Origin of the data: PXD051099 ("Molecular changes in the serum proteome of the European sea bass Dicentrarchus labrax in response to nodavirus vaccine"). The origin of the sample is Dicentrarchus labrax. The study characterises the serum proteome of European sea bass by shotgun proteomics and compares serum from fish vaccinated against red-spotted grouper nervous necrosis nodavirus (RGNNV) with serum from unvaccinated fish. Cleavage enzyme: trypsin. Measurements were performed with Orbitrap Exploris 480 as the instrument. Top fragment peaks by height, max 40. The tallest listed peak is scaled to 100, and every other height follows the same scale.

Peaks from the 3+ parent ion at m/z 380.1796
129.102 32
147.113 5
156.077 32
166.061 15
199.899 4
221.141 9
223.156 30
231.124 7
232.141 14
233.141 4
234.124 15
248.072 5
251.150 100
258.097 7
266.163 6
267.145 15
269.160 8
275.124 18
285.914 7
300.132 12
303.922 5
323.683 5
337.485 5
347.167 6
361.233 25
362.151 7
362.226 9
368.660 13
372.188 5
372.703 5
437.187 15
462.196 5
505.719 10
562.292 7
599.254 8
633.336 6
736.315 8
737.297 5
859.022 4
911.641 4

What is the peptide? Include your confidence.
KHHHHDN[Deamidated]GR
Conf.: secure

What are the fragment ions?
232.141 y2 | 347.167 y3 | 462.196 y4 | 599.254 y5 | 300.132 y5 2+ | 736.315 y6 | 368.660 y6 2+ | 437.187 y7 2+ | 505.719 y8 2+ | 337.485 y8 3+ | 266.163 b2